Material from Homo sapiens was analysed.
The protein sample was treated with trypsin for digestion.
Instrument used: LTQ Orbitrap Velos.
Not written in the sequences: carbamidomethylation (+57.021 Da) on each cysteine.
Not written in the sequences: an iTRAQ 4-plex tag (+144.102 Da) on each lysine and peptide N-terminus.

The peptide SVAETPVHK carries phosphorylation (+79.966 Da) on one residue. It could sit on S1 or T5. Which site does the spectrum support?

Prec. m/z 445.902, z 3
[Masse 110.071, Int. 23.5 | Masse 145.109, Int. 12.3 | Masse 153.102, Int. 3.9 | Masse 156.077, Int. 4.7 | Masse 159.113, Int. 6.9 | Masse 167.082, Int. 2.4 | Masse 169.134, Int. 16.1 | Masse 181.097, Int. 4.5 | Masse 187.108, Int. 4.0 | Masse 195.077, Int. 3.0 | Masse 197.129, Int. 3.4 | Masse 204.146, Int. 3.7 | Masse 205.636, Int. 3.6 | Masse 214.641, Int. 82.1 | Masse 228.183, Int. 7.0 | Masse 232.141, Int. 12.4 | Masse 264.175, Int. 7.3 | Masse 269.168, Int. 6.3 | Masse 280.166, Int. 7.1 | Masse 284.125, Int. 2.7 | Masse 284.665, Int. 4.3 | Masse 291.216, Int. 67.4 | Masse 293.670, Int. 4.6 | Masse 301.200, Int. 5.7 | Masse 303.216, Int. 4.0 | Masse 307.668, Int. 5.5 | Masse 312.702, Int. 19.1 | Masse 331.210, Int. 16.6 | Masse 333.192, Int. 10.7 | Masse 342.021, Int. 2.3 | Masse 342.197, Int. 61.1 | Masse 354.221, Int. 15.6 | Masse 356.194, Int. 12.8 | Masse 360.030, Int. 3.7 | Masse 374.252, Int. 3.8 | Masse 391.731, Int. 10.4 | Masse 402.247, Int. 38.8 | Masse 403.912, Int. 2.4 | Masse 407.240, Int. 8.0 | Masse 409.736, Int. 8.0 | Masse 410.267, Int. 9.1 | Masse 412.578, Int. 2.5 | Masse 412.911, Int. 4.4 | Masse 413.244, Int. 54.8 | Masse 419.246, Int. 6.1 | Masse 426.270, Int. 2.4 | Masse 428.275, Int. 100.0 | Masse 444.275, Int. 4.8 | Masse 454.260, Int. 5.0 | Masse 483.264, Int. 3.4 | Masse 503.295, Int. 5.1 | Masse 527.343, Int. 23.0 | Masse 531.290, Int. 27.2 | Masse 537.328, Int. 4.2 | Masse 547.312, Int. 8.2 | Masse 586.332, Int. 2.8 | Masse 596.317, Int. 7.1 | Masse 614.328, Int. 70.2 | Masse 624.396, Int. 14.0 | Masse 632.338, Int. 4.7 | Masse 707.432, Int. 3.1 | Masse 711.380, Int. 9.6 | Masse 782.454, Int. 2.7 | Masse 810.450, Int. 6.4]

A modification at T5 accounts for b2 at 331.210, b3 at 402.247 and b4 at 531.290, whereas one at S1 does not. Position of the modification: T5. Written out: SVAET[Phospho]PVHK.

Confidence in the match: confident, 99%
Fragment matches: y1 291.216 | y2 428.275 | y2²⁺ 214.641 | y3 527.343 | y3²⁺ 264.175 | y4 624.396 | y4²⁺ 312.702 | b1 232.141 | b2 331.210 | b3 402.247 | b4 531.290 | y2-H2O 410.267 | y5-H3PO4 707.432 | y5-H3PO4²⁺ 354.221 | y7-H3PO4²⁺ 454.260 | b5-H3PO4 614.328 | b6-H3PO4 711.380 | b7-H3PO4 810.450 | a1 204.146 | a2 303.216 | a3 374.252 | a4 503.295 | parent-H3PO4³⁺ 413.244 | PV-CO internal 169.134 | PV internal 197.129 | Imm-H 110.071 | cleaved tag 145.109